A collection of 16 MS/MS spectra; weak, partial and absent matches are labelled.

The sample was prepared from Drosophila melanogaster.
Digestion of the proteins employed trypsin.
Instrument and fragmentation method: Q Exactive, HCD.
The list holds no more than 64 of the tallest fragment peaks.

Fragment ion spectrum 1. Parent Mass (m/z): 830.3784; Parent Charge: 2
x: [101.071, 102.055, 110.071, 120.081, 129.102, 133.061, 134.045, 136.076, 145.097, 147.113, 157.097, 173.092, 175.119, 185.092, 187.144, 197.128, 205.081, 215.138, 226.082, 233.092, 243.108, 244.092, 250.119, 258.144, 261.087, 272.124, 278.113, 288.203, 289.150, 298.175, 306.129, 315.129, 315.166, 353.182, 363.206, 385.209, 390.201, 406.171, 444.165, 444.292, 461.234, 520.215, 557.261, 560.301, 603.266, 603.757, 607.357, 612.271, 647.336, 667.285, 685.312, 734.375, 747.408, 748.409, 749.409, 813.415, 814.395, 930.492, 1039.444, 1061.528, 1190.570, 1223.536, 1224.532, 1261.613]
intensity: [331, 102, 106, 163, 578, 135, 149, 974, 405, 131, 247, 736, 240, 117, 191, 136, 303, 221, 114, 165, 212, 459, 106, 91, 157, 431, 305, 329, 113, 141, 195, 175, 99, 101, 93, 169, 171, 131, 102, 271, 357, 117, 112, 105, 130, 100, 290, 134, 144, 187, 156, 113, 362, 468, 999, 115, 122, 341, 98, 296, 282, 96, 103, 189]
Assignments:
ion	m/z
y(1)	147.113
y(3)	390.201
y(4)	461.234
y(5)	560.301
y(6)	647.336
y(9)	930.492
b(2)	157.097
b(3)	272.124
y(2)-H2O	258.144
y(8)-H2O	813.415
y(8)-NH3	814.395
a(2)	129.102
imm E	102.055
Match: GVDQ[Ammonia-loss]AEM[Oxidation]VPSSVANEK (70%); anything else (30%)

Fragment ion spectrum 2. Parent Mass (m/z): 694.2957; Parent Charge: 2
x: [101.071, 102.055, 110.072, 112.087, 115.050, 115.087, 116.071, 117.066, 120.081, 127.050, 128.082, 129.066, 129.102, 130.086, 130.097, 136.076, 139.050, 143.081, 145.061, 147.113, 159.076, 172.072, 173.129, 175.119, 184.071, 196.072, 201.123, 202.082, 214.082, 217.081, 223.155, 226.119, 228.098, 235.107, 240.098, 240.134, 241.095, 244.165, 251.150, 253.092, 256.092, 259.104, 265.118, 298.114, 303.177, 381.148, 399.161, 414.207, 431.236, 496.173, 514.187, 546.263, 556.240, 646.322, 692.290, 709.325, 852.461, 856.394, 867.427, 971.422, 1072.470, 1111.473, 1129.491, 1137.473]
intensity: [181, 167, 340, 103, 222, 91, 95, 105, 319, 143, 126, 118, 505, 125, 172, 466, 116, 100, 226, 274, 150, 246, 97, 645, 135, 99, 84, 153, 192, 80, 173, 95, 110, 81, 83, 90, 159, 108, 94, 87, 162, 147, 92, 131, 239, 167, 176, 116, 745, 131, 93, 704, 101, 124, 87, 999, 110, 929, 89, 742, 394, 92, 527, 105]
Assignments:
ion	m/z
y(1)	175.119
y(2)	303.177
y(3)	431.236
y(4)	546.263
y(5)	709.325
y(6)	856.394
y(7)	971.422
y(8)	1072.470
y(9)	1129.491
b(2)	115.050
b(3)	172.072
b(4)	259.104
y(3)-NH3	414.207
y(9)-H2O	1111.473
y(9)-H2O++	556.240
b(4)-H2O	241.095
b(5)-H2O	298.114
b(6)-H2O	399.161
b(7)-H2O	514.187
int GS-CO	117.066
int GS-H2O	127.050
int GS	145.061
int GT	159.076
int GGS-H2O	184.071
int GGS	202.082
int TD	217.081
imm Q	101.071
imm R-NH3	112.087
imm F	120.081
imm Y	136.076
Match: GGGSGTDFYN[Deamidated]QQR (99%)

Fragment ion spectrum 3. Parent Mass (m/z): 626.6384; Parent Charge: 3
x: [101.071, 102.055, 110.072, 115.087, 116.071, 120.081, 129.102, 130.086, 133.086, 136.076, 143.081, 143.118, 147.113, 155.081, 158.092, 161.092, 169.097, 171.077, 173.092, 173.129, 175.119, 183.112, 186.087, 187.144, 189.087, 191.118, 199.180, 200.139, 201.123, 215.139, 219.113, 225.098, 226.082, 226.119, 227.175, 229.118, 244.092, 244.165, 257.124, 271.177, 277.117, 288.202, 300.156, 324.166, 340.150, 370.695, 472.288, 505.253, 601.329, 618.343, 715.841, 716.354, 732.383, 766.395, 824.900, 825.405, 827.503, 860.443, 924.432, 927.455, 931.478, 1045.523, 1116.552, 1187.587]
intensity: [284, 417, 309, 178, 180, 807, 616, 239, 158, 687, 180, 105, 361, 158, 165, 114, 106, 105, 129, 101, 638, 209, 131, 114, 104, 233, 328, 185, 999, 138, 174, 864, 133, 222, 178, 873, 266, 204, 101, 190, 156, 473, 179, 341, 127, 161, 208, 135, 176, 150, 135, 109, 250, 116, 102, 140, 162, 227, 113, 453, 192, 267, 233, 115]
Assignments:
ion	m/z
y(1)	147.113
y(2)	244.165
y(5)	618.343
y(6)	732.383
y(7)	860.443
y(8)	931.478
y(9)	1045.523
y(10)	1116.552
y(11)	1187.587
y(13)++	715.841
y(15)++	824.900
b(2)	229.118
b(3)	300.156
y(1)-H2O	129.102
y(1)-NH3	130.086
a(2)	201.123
int NAA	257.124
imm Q	101.071
imm E	102.055
imm F	120.081
y(15)++ isotope	825.405
Match: VEAFENAANAQNSMRPK isolated at M+1 (99%)

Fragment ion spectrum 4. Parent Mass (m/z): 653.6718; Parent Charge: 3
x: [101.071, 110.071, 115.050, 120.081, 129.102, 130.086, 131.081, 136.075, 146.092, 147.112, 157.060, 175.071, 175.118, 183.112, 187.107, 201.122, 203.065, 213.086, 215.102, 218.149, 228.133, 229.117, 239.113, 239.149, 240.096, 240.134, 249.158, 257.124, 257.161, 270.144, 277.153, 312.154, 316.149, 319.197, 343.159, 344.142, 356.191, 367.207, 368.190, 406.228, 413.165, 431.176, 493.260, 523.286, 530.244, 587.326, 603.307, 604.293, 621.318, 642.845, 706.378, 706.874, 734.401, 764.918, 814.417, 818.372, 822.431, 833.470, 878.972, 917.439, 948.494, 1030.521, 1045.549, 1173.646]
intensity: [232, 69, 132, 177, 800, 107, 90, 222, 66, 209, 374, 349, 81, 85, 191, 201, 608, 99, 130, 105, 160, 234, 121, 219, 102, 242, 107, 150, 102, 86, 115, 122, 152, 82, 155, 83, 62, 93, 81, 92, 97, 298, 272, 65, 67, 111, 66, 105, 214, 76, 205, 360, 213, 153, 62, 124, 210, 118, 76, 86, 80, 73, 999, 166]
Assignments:
ion	m/z
y(1)	147.112
y(2)	218.149
y(3)	319.197
y(4)	406.228
y(5)	493.260
y(6)	621.318
y(7)	734.401
y(8)	833.470
y(9)	948.494
y(10)	1045.549
y(11)	1173.646
y(11)++	587.326
y(14)++	764.918
y(15)++	822.431
y(16)++	878.972
b(2)	203.065
b(3)	316.149
b(4)	431.176
b(5)	530.244
y(1)-H2O	129.102
y(1)-NH3	130.086
y(2)-NH3	201.122
y(6)-H2O	603.307
y(6)-NH3	604.293
y(12)-NH3++	642.845
y(13)-H2O++	706.378
y(13)-NH3++	706.874
b(4)-H2O	413.165
a(2)	175.071
int DV-CO	187.107
int PD	213.086
int DV	215.102
int VQ	228.133
int DL	229.117
int QQ	257.124
int QK	257.161
int PDV	312.154
int DVQ	343.159
int DLD	344.142
int VQQ	356.191
imm Q	101.071
Match: SDLDVQQKPDVLQSSTAK (99%)

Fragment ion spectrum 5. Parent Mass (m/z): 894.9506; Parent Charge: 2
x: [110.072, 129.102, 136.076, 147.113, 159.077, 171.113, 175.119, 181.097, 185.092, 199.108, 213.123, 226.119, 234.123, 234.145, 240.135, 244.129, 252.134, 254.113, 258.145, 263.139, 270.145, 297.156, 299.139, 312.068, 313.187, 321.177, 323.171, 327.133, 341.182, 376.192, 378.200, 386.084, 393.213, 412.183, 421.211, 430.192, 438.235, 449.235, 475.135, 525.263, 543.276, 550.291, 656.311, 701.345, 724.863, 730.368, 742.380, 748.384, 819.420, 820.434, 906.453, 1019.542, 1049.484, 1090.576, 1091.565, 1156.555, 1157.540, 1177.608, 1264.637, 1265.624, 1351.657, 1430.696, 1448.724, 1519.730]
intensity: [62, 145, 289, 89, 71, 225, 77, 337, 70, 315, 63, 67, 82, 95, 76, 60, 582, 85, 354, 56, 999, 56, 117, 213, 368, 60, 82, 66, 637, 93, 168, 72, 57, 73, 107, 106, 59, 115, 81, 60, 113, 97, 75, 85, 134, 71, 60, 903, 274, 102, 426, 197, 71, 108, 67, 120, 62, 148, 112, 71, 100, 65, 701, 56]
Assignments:
ion	m/z
y(1)	147.113
y(2)	234.145
y(3)	321.177
y(4)	378.200
y(5)	449.235
y(8)	748.384
y(9)	819.420
y(10)	906.453
y(11)	1019.542
y(12)	1090.576
y(13)	1177.608
y(14)	1264.637
y(16)	1448.724
y(16)++	724.863
b(2)	199.108
b(3)	270.145
b(4)	341.182
b(5)	438.235
b(6)	525.263
y(1)-H2O	129.102
y(8)-H2O	730.368
b(2)-H2O	181.097
b(3)-H2O	252.134
b(4)-H2O	323.171
a(2)	171.113
a(4)	313.187
int SA	159.077
int PS	185.092
int TAA-H2O	226.119
int AAP	240.135
int TAA	244.129
int PSSSA	430.192
int PSSSAL	543.276
Match: PTAAPSSSALSAPTTAGSSK (99%)

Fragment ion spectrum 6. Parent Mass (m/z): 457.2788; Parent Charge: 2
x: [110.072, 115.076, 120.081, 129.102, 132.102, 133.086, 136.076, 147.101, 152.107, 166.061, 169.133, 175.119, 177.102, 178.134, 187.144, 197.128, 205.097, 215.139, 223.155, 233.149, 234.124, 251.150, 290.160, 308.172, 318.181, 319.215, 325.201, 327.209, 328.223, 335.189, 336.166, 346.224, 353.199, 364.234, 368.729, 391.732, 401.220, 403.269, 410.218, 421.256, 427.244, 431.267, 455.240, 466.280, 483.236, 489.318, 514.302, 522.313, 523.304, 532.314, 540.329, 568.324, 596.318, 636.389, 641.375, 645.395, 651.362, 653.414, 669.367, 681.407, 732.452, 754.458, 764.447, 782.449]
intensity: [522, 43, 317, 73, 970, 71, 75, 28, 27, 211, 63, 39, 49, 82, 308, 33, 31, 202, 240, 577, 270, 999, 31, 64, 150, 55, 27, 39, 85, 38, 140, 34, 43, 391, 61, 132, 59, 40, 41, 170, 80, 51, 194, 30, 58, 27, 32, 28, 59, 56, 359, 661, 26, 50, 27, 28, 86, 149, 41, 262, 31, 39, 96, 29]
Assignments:
ion	m/z
y(1)	132.102
y(2)	233.149
b(2)	251.150
b(3)	364.234
b(4)	421.256
b(5)	568.324
b(6)	681.407
b(7)	782.449
b(7)++	391.732
y(2)-H2O	215.139
y(3)-H2O	328.223
y(5)-H2O	532.314
y(6)-H2O	645.395
b(3)-H2O	346.224
b(7)-H2O	764.447
a(2)	223.155
a(5)	540.329
a(6)	653.414
a(7)	754.458
int GF-CO	177.102
int GF	205.097
int HLG	308.172
int LGF	318.181
int LGFL	431.267
int HLGF	455.240
imm H	110.072
imm F	120.081
Match: LHLGFLTI (99%)

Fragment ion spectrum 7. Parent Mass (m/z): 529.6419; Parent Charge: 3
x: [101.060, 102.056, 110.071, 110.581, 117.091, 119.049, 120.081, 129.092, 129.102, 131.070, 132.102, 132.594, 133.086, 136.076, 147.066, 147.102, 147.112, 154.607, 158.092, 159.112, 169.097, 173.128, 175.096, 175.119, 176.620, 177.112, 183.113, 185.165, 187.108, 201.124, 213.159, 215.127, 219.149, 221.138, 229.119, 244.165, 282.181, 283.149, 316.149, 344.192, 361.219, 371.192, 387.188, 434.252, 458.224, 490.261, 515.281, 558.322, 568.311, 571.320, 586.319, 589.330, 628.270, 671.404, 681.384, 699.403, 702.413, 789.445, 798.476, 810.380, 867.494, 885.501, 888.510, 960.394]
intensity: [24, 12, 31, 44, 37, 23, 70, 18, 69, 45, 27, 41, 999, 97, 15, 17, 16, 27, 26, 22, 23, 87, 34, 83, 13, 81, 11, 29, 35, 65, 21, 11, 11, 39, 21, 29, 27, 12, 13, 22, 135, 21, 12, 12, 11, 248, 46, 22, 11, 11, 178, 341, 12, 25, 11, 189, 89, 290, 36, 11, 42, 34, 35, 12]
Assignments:
ion	m/z
y(1)	175.119
y(3)	361.219
y(4)	490.261
y(5)	589.330
y(6)	702.413
y(7)	789.445
y(8)	888.510
b(5)	515.281
b(6)	586.319
b(7)	699.403
b(8)	798.476
b(9)	885.501
y(1)-NH3	158.092
y(3)-NH3	344.192
y(5)-H2O	571.320
b(6)-H2O	568.311
b(9)-H2O	867.494
b(9)-H2O++	434.252
a(6)	558.322
a(7)	671.404
int VS-CO	159.112
int VS-H2O	169.097
int SL-CO	173.128
int SL-H2O	183.113
int LV-CO	185.165
int VS	187.108
int SL	201.124
int LV	213.159
int DL	229.119
int SDL	316.149
int DLAA	371.192
int SDLA	387.188
imm E	102.056
Match: KSDLAALVSLVESVR (99%)

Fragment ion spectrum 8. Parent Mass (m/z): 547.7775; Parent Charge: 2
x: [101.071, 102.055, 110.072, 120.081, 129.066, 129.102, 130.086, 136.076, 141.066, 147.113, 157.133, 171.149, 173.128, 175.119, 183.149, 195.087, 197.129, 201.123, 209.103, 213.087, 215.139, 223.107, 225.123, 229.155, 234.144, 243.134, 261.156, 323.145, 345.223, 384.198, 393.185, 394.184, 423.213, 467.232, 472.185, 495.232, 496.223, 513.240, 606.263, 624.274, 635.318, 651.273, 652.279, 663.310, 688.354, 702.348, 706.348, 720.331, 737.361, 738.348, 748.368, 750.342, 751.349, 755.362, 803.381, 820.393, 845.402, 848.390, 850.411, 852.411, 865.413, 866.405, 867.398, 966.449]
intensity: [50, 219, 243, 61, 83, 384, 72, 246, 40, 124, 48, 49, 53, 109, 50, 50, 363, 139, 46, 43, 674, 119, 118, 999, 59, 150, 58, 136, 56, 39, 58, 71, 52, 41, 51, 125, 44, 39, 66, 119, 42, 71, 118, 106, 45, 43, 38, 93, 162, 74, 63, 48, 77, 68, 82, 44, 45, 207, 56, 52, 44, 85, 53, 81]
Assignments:
ion	m/z
y(2)	229.155
y(8)	852.411
b(2)	243.134
b(7)	738.348
b(8)	866.405
y(7)-NH3	706.348
b(2)-H2O	225.123
b(6)-H2O	663.310
b(7)-H2O	720.331
b(8)-H2O	848.390
a(1)	102.055
a(2)	215.139
int HG	195.087
int AH	209.103
int HGQ	323.145
int AHGQ	394.184
imm Q	101.071
imm H	110.072
Match: ELETAHGQPL (30%); anything else (70%)

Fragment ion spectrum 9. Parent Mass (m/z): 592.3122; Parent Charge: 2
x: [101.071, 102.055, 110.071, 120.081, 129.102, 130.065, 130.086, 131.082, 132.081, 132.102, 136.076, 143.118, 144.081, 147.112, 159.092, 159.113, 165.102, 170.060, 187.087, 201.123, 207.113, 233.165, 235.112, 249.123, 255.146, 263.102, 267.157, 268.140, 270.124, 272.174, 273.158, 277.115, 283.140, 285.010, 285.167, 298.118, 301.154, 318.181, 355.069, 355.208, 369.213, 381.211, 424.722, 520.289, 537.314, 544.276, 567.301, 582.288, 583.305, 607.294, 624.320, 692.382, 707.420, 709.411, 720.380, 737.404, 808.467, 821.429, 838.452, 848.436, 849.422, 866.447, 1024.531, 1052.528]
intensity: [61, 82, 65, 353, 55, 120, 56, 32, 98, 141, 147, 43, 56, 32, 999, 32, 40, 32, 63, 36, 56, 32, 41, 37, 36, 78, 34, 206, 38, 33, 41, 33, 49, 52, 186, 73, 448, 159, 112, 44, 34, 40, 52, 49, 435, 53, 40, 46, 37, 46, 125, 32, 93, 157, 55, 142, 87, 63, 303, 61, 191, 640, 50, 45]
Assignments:
ion	m/z
y(1)	132.102
y(2)	318.181
b(2)	285.167
b(5)	567.301
b(6)	624.320
b(7)	737.404
b(8)	866.447
b(9)	1052.528
b(2)-H2O	267.157
b(2)-NH3	268.140
b(6)-NH3	607.294
b(7)-NH3	720.380
b(8)-H2O	848.436
b(8)-NH3	849.422
b(8)-H2O++	424.722
a(1)	101.071
a(7)	709.411
a(8)	838.452
a(9)	1024.531
precursor-H2O++	583.305
int PGQ	283.140
int PGQGLE	582.288
imm E	102.055
imm W	159.092
Match: QRPGQGLEWI (99%)

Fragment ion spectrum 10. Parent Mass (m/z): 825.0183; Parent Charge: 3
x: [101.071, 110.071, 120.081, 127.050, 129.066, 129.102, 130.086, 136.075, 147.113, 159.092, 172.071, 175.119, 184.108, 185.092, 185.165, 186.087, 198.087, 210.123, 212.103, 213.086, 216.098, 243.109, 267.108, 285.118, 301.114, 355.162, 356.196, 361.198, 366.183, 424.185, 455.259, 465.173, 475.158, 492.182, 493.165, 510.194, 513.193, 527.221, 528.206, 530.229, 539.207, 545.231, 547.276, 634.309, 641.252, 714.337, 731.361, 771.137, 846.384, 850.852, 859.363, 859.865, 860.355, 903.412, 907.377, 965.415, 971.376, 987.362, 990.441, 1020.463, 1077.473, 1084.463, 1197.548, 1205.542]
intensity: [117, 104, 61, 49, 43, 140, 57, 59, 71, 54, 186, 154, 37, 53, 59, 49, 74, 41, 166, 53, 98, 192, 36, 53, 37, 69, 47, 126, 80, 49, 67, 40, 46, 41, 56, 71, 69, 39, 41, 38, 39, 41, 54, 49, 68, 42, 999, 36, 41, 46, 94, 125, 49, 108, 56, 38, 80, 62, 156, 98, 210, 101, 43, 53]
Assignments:
ion	m/z
y(1)	175.119
y(2)	361.198
y(3)	547.276
y(4)	634.309
y(5)	731.361
y(5)++	366.183
y(6)	846.384
y(7)	903.412
y(8)	990.441
y(9)	1077.473
y(10)	1205.542
y(15)++	859.363
b(2)	172.071
b(3)	243.109
b(6)	545.231
y(5)-NH3	714.337
y(15)-NH3++	850.852
y(16)-H2O++	907.377
b(6)-H2O	527.221
b(6)-NH3	528.206
int NP-CO	184.108
int PS	185.092
int NA	186.087
int TN-H2O	198.087
int NP	212.103
int PD	213.086
int TN	216.098
int N[Deamidated]GQ	301.114
int PNPD	424.185
int PDN[Deamidated]GQ	513.193
int PNPDN[Deamidated]	539.207
int PDN[Deamidated]GQQ	641.252
imm Q	101.071
imm W	159.092
y(15)++ isotope	859.865
Match: GNASTNPNPDN[Deamidated]GQQSSGDPSWWR (85%); anything else (15%)

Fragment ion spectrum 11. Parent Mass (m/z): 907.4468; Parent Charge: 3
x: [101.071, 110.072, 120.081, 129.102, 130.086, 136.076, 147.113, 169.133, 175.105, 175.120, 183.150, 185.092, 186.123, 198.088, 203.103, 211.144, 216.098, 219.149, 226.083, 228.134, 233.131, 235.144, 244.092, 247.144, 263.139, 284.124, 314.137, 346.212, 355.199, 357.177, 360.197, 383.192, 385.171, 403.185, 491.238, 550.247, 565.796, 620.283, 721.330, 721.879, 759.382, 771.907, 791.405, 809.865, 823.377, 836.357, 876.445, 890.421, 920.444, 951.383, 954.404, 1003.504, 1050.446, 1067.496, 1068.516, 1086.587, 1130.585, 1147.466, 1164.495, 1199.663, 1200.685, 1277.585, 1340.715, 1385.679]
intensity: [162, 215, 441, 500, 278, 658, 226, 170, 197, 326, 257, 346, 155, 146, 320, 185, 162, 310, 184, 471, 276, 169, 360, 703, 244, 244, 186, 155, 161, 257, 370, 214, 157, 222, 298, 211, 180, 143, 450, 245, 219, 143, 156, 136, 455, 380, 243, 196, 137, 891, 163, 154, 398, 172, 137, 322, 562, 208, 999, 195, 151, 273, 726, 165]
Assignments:
ion	m/z
y(1)	175.120
y(3)	360.197
y(4)	491.238
y(5)	620.283
y(6)	721.330
y(7)	836.357
y(8)	951.383
y(9)	1050.446
y(10)	1164.495
y(11)	1277.585
b(2)	203.103
b(4)	403.185
b(5)	550.247
b(8)	876.445
b(10)	1086.587
b(11)	1199.663
b(13)++	721.879
y(10)-NH3	1147.466
b(2)-H2O	185.092
b(3)-H2O	314.137
b(4)-H2O	385.171
a(2)	175.105
int PI-CO	183.150
int PI	211.144
int NE-CO	216.098
int NE-H2O	226.083
int LN	228.134
int NE	244.092
int LNE	357.177
imm Q	101.071
imm F	120.081
Match: TTEAFKPTPILNEINVDDTEMGQR isolated at M+1 (99%)

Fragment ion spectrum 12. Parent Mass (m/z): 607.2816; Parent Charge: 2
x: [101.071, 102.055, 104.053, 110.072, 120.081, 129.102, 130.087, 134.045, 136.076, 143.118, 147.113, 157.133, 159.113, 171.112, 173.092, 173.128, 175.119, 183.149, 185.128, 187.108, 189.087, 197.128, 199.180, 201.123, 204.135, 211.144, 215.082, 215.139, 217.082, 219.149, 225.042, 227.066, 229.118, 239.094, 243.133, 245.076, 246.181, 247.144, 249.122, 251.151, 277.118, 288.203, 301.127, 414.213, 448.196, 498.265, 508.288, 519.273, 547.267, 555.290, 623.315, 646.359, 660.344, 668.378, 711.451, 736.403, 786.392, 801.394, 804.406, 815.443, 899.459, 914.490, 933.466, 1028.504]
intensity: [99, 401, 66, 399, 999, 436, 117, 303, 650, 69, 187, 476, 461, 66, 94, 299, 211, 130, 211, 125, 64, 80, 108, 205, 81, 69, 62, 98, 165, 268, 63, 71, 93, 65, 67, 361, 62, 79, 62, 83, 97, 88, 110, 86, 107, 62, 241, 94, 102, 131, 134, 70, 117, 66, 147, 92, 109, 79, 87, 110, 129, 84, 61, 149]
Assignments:
ion	m/z
y(1)	134.045
b(2)	247.144
b(4)	547.267
b(5)	660.344
b(7)	804.406
y(2)-H2O	245.076
b(7)-H2O	786.392
b(8)-H2O	933.466
a(2)	219.149
a(4)	519.273
int YHL	414.213
int FYH	448.196
imm E	102.055
imm H	110.072
imm F	120.081
imm Y	136.076
Match: VFYHLGSFED (75%); anything else (25%)

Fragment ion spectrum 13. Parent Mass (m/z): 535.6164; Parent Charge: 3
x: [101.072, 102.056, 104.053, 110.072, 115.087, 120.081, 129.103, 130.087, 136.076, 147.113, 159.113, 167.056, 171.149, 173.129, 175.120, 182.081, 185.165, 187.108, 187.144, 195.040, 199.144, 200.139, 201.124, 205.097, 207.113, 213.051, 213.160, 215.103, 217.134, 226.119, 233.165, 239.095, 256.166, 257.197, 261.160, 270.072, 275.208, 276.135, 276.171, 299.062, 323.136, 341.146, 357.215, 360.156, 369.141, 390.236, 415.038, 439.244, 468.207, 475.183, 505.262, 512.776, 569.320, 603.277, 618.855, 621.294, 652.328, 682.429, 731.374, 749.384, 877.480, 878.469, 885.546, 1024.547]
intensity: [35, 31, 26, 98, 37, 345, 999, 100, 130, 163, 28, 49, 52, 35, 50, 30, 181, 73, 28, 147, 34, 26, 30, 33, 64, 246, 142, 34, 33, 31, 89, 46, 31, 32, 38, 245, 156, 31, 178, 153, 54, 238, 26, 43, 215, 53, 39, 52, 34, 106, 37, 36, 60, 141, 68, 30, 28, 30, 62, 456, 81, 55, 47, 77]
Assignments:
ion	m/z
y(1)	147.113
y(2)	275.208
y(3)	390.236
y(4)	505.262
y(5)	652.328
y(6)	749.384
y(7)	877.480
y(7)++	439.244
y(8)	1024.547
y(8)++	512.776
y(9)++	569.320
y(10)++	618.855
b(2)	213.051
b(3)	270.072
b(4)	369.141
b(5)	468.207
y(1)-H2O	129.103
y(1)-NH3	130.087
y(2)-H2O	257.197
y(3)-NH3++	187.108
y(6)-H2O	731.374
b(2)-H2O	195.040
a(4)	341.146
int VV-CO	171.149
int VL-CO	185.165
int VV	199.144
int VL	213.160
int LF-CO	233.165
int GVV	256.166
int LF	261.160
int FK	276.171
int PFD	360.156
int PFDD	475.183
int PFDDK	603.277
imm F	120.081
Match: DN[Ammonia-loss]GVVLFKPFDDKK (75%); anything else (25%)

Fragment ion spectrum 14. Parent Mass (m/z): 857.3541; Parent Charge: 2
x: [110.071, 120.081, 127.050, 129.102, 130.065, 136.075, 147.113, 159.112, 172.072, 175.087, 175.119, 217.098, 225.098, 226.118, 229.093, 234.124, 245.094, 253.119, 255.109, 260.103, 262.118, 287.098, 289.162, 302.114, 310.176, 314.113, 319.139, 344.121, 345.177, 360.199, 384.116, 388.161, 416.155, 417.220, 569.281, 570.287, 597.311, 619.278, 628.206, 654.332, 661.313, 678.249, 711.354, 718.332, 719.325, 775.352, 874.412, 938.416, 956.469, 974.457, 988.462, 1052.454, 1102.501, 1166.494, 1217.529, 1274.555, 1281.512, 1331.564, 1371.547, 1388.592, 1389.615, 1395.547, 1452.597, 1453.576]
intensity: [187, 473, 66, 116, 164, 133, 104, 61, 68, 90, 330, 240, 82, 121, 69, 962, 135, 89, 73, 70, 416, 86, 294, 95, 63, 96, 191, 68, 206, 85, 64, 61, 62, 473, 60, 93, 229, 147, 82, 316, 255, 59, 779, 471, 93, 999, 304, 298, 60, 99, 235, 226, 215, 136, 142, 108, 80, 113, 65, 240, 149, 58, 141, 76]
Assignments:
ion	m/z
y(1)	175.119
y(2)	289.162
y(3)	360.199
y(4)	417.220
y(6)	661.313
y(7)	718.332
y(8)	775.352
y(9)	938.416
y(10)	1052.454
y(11)	1166.494
y(12)	1281.512
y(14)	1395.547
y(15)	1452.597
b(2)	262.118
b(3)	319.139
y(6)-CH4SO	597.311
y(7)-CH4SO	654.332
y(8)-CH4SO	711.354
y(9)-CH4SO	874.412
y(10)-CH4SO	988.462
y(11)-CH4SO	1102.501
y(12)-CH4SO	1217.529
y(13)-CH4SO	1274.555
y(14)-CH4SO	1331.564
y(15)-CH4SO	1388.592
b(2)-NH3	245.094
b(3)-NH3	302.114
b(5)-NH3	416.155
a(2)	234.124
int GGG	172.072
int NN	229.093
int GN[Deamidated]N	287.098
int N[Deamidated]NN	344.121
imm F	120.081
imm Y	136.075
Match: NFGGGN[Deamidated]NNYGGPM[Oxidation]GANR (90%); NFGGGN[Deamidated]NNYGGP[Oxidation]MGANR (5%)
The peaks do not settle the modification site.

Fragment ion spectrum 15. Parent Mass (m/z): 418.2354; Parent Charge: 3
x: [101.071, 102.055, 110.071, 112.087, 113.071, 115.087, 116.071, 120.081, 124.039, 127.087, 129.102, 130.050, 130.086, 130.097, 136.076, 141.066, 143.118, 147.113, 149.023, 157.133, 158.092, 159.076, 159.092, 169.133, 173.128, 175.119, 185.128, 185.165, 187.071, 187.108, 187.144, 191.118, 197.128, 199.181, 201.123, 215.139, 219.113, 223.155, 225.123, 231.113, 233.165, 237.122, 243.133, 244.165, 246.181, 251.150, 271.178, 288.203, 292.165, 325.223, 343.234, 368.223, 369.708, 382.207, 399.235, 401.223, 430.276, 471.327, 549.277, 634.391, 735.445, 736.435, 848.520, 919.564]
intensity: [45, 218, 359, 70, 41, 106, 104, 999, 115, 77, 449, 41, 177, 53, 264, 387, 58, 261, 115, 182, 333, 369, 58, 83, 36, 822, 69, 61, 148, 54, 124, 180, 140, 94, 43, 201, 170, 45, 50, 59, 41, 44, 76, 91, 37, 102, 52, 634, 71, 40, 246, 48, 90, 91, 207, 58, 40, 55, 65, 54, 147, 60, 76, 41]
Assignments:
ion	m/z
y(1)	147.113
y(2)	246.181
y(3)	343.234
y(4)	471.327
y(5)	634.391
y(6)	735.445
y(6)++	368.223
y(7)	848.520
y(8)	919.564
b(2)	187.071
y(1)-H2O	129.102
y(1)-NH3	130.086
y(3)-H2O	325.223
a(2)	159.076
imm E	102.055
imm F	120.081
imm Y	136.076
Match: GEFALTYKPVK (99%)

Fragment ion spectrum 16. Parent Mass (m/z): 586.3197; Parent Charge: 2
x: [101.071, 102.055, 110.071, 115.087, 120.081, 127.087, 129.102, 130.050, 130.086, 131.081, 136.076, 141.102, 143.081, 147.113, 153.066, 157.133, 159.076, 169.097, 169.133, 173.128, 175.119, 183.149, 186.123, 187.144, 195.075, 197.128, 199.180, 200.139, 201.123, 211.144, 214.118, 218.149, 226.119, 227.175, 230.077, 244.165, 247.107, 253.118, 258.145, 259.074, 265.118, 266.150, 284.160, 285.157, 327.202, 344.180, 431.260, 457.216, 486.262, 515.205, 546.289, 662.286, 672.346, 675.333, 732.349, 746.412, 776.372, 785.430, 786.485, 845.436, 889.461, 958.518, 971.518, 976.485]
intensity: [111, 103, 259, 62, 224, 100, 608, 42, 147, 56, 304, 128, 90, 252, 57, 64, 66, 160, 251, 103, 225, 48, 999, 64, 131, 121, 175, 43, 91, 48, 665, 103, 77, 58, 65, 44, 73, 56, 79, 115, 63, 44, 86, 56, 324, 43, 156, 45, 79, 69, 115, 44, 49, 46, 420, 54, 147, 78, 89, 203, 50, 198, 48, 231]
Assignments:
ion	m/z
y(1)	147.113
y(2)	218.149
y(4)	431.260
y(5)	546.289
y(6)	675.333
y(7)	732.349
y(8)	845.436
y(9)	958.518
b(2)	214.118
b(3)	327.202
y(1)-H2O	129.102
y(1)-NH3	130.086
y(2)-H2O	200.139
y(2)-NH3	201.123
a(2)	186.123
int LI-CO	199.180
int LI	227.175
int N[Deamidated]N	230.077
int NVA	285.157
imm E	102.055
Match: NVLIGEN[Deamidated]NVAK (95%)